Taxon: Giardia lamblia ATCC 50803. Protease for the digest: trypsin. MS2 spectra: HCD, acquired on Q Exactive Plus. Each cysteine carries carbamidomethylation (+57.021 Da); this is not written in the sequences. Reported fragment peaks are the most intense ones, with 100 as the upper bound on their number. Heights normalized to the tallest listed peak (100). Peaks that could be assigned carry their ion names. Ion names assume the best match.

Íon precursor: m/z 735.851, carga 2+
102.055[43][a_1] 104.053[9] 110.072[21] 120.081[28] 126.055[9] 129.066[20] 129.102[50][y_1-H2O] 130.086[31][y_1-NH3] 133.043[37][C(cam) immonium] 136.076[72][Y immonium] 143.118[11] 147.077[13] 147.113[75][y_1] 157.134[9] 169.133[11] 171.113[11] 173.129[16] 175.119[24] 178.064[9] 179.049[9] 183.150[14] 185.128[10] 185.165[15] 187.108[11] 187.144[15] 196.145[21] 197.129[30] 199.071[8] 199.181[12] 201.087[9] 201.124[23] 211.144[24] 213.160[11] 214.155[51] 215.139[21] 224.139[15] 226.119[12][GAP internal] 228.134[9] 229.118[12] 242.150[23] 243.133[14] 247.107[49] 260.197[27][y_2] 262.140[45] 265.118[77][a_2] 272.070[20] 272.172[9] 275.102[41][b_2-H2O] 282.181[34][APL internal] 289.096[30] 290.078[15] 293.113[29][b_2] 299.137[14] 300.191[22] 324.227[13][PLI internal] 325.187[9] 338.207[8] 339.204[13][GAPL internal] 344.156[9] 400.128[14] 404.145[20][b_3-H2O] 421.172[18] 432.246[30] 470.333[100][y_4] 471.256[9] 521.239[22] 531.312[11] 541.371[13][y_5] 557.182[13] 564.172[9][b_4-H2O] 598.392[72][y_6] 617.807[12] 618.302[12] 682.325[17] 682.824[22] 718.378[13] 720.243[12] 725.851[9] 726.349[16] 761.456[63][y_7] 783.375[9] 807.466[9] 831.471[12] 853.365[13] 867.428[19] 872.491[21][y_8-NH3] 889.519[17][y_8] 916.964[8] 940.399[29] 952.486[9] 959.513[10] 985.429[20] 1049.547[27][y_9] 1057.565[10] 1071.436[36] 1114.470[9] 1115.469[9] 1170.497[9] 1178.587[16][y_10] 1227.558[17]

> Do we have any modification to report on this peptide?
No, there is none to report.

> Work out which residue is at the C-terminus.
Lysine [K].

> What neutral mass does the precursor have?
Evaluating 2 × (m/z − 1.00728) gives 1469.687 Da.

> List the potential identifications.
EYECQYGAPLIK
Match confidence: near certain, 99%
Lower-ranked matches: -